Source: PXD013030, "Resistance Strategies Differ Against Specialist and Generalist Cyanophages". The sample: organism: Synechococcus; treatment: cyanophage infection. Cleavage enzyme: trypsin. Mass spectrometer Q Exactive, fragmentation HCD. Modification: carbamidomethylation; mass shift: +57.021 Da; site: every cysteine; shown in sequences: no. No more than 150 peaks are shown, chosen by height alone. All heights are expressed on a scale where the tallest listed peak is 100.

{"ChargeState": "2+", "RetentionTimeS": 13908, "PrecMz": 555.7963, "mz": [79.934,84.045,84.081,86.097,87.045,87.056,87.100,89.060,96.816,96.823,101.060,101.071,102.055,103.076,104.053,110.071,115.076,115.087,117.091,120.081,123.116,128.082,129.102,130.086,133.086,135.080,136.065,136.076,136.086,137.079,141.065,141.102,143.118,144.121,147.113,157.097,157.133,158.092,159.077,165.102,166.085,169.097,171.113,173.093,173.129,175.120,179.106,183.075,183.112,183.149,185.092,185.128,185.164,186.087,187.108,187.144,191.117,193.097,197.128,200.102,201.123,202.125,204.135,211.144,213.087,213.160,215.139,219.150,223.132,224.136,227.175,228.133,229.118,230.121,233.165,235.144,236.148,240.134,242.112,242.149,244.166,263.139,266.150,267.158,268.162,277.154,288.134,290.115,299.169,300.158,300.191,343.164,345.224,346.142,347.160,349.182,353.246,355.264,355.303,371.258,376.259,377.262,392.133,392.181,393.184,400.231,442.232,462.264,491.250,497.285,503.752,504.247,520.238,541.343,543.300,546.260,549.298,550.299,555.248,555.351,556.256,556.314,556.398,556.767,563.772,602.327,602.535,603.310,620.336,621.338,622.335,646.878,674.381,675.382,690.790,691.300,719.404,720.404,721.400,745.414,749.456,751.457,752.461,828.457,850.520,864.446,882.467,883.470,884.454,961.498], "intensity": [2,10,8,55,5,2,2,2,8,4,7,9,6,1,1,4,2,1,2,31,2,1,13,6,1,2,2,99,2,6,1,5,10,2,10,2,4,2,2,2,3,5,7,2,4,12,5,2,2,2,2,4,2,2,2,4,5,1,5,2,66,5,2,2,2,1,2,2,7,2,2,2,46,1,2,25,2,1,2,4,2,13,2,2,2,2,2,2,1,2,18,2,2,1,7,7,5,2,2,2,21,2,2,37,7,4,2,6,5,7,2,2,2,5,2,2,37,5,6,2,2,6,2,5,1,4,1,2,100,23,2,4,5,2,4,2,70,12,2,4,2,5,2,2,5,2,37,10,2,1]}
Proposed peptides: {"DLYVASLSSR": 0.90}
PTMs: none; Chemical formula: C48H79N13O17; Calculated mass: 1109.5717 Da; Bonds covered: 7 of 9; Precursor neutral mass: 1109.578 Da
Marked peaks:
ion	m/z
imm(L/I)	86.097
imm(L/I) isotope	87.100
imm(Y)	136.076
imm(Y) isotope	137.079
int. AS-H2O	141.065
int. VA-CO	143.118
int. VA-CO isotope	144.121
y1-NH3	158.092
int. AS	159.077
int. VA	171.113
y1	175.120
a2	201.123
a2 isotope	202.125
b2	229.118
b2 isotope	230.121
int. YV-CO	235.144
int. YV-CO isotope	236.148
int. YV	263.139
y5-H2O++	266.150
int. LY	277.154
y3	349.182
b3	392.181
b3 isotope	393.184
y4	462.264
b4	491.250
y5	549.298
y5 isotope	550.299
y6-H2O	602.327
y6-NH3	603.310
y6	620.336
y6 isotope	621.338
y7	719.404
y7 isotope	720.404
y8	882.467
y8 isotope	883.470